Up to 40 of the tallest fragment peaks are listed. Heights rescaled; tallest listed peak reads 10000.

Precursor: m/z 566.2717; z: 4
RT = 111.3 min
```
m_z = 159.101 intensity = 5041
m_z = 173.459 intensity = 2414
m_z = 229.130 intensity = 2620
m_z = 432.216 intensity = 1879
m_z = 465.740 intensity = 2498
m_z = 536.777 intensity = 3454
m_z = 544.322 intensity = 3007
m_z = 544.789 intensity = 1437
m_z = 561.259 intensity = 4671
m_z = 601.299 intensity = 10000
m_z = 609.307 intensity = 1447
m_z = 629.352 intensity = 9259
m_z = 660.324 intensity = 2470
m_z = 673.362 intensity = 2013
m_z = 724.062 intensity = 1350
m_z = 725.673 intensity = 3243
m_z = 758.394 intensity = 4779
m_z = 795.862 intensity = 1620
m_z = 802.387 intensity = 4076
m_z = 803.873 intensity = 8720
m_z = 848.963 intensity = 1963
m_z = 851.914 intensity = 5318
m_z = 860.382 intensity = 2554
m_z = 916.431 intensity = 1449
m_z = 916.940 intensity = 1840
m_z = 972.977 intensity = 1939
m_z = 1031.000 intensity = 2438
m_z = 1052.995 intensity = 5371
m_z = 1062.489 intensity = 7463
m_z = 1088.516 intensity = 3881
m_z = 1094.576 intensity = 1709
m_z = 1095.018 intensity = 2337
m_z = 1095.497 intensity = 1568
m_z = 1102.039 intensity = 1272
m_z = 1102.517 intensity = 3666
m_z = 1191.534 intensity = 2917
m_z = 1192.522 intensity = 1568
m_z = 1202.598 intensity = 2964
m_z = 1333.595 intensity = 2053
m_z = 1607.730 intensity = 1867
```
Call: ADALREEMEEAANRVEIC[+57.0215]R
How sure: very high, 99%
Other candidates: none close
Elemental formula: C90H152N30O34S2 | Precursor mass error: +2.1 ppm | Intensity explained: 57% | Species: Mus musculus | Precursor neutral mass: 2261.058 Da
Identified fragments: [(159.101, "z1"), (432.216, "z3"), (465.740, "z7 2+"), (536.777, "z9 2+"), (544.322, "c5"), (561.259, "z4"), (601.299, "z10 2+"), (660.324, "z5"), (673.362, "c6"), (725.673, "z18 3+"), (795.862, "z13 2+"), (802.387, "c14 2+"), (851.914, "c15 2+"), (860.382, "z14 2+"), (916.431, "c16 2+"), (916.940, "c16 2+ isotope"), (972.977, "c17 2+"), (1052.995, "c18 2+"), (1062.489, "c9"), (1191.534, "c10"), (1202.598, "z10+H")]

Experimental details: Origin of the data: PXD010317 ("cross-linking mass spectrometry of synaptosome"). Sampled organism(s): Mus musculus. Sample details: run type: fraction series; strain: C57BL/6; material: cerebellum; extract: synaptosome fraction; treatment: DSSO cross-linking; fraction: SCX fraction 19. The protein sample was treated with trypsin for digestion. Spectra were recorded on LTQ Orbitrap Elite using ETD fragmentation.